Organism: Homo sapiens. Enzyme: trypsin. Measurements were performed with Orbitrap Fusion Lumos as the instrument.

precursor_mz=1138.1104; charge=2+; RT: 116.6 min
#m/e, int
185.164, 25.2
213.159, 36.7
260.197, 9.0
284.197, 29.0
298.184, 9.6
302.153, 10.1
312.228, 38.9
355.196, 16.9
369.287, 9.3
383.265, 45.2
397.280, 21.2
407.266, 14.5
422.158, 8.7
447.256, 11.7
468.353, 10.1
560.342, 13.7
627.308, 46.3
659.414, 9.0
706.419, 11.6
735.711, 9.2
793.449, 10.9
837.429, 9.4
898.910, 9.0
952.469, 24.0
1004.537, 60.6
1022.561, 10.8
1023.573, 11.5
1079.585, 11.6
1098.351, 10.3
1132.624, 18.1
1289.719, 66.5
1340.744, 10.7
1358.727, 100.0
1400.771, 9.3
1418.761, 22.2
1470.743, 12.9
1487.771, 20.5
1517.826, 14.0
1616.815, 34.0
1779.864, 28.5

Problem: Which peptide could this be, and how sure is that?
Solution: VLVALYEEPEKPNSALDFLK, confident, 99%

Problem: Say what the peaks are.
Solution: 1358.727 = y12; 1004.537 = y9; 383.265 = b4; 312.228 = b3; 213.159 = b2; 1616.815 = y14; 284.197 = internal LVA; 1779.864 = y15; 185.164 = a2; 397.280 = internal LVAL; 1487.771 = y13; 1132.624 = y10; 355.196 = internal PEK; 407.266 = y3; 1470.743 = y13-NH3; 447.256 = internal VALY; 706.419 = y6; 1079.585 = y19-H2O²⁺; 793.449 = y7; 260.197 = y2; 659.414 = b6; 422.158 = internal YEE
Likely co-fragmented peptide: MGLVDQLVEPLGPGLKPPEER, 2+, precursor 1137.61. Ions: 302.153 = b3; 627.308 = y5; 1022.561 = y9; 1289.719 = y12; 1418.761 = y13; 1517.826 = y14